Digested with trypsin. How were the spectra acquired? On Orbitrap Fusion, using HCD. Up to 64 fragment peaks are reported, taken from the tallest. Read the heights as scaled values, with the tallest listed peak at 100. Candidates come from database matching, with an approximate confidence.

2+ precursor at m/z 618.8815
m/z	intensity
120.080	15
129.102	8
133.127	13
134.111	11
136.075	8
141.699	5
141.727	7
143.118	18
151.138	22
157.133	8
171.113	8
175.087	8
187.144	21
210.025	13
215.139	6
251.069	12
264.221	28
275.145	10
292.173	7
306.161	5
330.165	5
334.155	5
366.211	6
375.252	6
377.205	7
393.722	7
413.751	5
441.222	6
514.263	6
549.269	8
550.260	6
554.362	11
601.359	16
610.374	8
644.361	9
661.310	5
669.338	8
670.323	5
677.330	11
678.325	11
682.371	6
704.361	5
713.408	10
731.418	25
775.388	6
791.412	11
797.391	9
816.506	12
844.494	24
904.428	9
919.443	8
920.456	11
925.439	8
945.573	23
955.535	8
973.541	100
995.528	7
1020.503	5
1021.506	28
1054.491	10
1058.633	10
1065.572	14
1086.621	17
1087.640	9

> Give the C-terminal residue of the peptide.
K (lysine).

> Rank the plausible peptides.
ER[+6.0201]PAAISIEIK[+4.0251], 99%

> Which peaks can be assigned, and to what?
133.127  y1-H2O
134.111  y1-NH3
151.138  y1
264.221  y2
275.145  b2-NH3
292.173  b2
330.165  int(SIE)
366.211  b7^2
375.252  y3-H2O
413.751  b8-H2O^2
514.263  b5-NH3
554.362  y10^2
610.374  precursor-NH3^2
713.408  b7-H2O
731.418  b7
816.506  a8
844.494  b8
945.573  y9
955.535  b9-H2O
973.541  b9
1058.633  a10
1086.621  b10

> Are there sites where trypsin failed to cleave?
The peptide contains none.

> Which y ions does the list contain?
y1, y2, y9 and y10.